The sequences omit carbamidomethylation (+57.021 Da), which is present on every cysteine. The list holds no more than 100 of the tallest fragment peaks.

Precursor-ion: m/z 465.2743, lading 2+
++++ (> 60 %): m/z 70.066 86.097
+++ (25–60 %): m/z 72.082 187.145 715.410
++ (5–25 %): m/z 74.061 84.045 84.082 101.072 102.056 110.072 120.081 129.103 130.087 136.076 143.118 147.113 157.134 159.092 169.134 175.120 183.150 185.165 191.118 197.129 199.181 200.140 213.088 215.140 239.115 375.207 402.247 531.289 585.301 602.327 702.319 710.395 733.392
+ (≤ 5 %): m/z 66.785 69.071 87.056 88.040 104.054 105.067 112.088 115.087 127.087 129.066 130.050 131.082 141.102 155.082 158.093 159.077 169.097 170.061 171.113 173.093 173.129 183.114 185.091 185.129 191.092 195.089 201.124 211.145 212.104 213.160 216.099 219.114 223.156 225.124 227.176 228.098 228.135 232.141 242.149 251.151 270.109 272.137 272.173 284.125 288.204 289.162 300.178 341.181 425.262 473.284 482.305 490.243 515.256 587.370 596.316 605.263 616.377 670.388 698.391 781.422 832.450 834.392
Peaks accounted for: y1 = 175.12, y2 = 289.16, y3 = 402.25, y4 = 531.29, y5 = 602.33, y6 = 715.41, b2 = 215.14, y1-NH3 = 158.09, y2-NH3 = 272.14, y5-NH3 = 585.30, y6-NH3 = 698.39, b2-H2O = 197.13, a1 = 74.06, a2 = 187.15, immonium E-H2O = 84.05, immonium L/I = 86.10, immonium N = 87.06, immonium E = 102.06, immonium R-NH3 = 112.09
Sequence: TLLAELNR
P(correct): 99%
Calculated monoisotopic mass: 928.5342 Da
Precursor mass error: -0.1 ppm
Intensity explained: 40%
Cleavages seen: 6 of 7
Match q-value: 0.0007
Source protein: NADH-quinone oxidoreductase subunit D (nqo1, A0ABY3Z1F5)
Residues: 109-116
Species: Streptomyces rimosus

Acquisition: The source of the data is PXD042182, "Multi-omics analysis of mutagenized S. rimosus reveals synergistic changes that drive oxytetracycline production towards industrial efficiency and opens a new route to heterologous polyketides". The sample was taken from Streptomyces rimosus subsp. rimosus. Recorded for this sample: material: cells. The protease here was trypsin. Measured on Q Exactive HF. The peak lists were processed by MaxQuant, which moves fragments of known charge to their 1+ m/z.